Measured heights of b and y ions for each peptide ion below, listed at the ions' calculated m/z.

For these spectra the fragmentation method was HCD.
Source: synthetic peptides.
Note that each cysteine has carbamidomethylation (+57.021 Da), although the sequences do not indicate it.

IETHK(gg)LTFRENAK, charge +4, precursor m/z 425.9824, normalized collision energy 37
147.113 100 y(1)
218.150 32 y(2)
241.124 6 b(4)^2+
243.134 25 b(2)
332.193 15 y(3)
362.193 5 b(5)^2+
382.706 7 y(6)^2+
433.230 30 y(7)^2+
453.249 61 y(10)^3+
461.235 15 y(4)
486.932 18 y(11)^3+
489.772 49 y(8)^2+
542.793 11 b(8)^2+
610.841 47 y(9)^2+
617.337 17 y(5)
679.370 36 y(10)^2+
764.405 43 y(6)
865.453 96 y(7)
978.537 86 y(8)
1220.675 12 y(9)

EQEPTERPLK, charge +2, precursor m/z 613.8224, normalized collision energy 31
147.113 11 y(1)
258.108 22 b(2)
357.250 6 y(3)
387.151 7 b(3)
420.751 32 y(7)^2+
513.351 8 y(4)
642.393 9 y(5)
743.441 13 y(6)
840.494 100 y(7)
870.395 2 b(7)
969.536 30 y(8)
1080.532 3 b(9)

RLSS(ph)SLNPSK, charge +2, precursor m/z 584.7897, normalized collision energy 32
147.113 29 y(1)
234.145 19 y(2)
270.192 8 b(2)
331.198 100 y(3)
357.224 3 b(3)
445.241 15 y(4)
611.255 2 b(5)
645.357 8 y(6)
724.339 15 b(6)
838.382 71 b(7)
1022.467 3 b(9)

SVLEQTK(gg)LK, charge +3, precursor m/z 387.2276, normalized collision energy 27
147.113 33 y(1)
187.108 96 b(2)
260.197 47 y(2)
300.192 9 b(3)
366.224 9 y(5)^2+
429.234 7 b(4)
487.287 14 y(7)^2+
502.335 44 y(3)
603.382 74 y(4)
731.441 100 y(5)
860.484 63 y(6)
973.568 6 y(7)

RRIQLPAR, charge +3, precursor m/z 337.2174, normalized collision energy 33
157.108 13 b(2)^2+
172.108 14 y(3)^2+
175.119 65 y(1)
246.156 16 y(2)
277.680 19 b(4)^2+
334.222 21 b(5)^2+
343.209 100 y(3)
382.748 14 b(6)^2+
418.267 7 b(7)^2+
426.294 22 b(3)
427.272 14 y(7)^2+
456.293 14 y(4)
554.352 3 b(4)
584.352 6 y(5)
697.436 9 y(6)

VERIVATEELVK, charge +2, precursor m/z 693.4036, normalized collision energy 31
147.113 100 y(1)
229.118 13 b(2)
246.181 50 y(2)
359.265 18 y(3)
385.219 10 b(3)
449.753 10 b(8)^2+
488.308 13 y(4)
514.275 34 b(9)^2+
570.817 9 b(10)^2+
579.348 17 y(10)^2+
597.372 10 b(5)
668.409 9 b(6)
718.398 4 y(6)
769.457 9 b(7)
789.435 5 y(7)
888.504 5 y(8)
898.499 27 b(8)
1001.588 5 y(9)
1027.542 93 b(9)
1140.626 74 b(10)
1239.694 42 b(11)

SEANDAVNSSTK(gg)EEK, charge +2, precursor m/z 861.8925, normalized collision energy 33
147.113 6 y(1)
217.082 41 b(2)
276.155 6 y(2)
288.119 15 b(3)
402.162 7 b(4)
405.198 6 y(3)
517.189 12 b(5)
588.226 7 b(6)
647.336 14 y(4)
661.315 2 y(11)^2+
687.294 5 b(7)
748.384 11 y(5)
753.855 3 y(13)^2+
835.416 21 y(6)
922.448 40 y(7)
1036.491 100 y(8)
1135.559 48 y(9)
1206.596 27 y(10)
1321.623 18 y(11)
1435.666 6 y(12)
1506.703 4 y(13)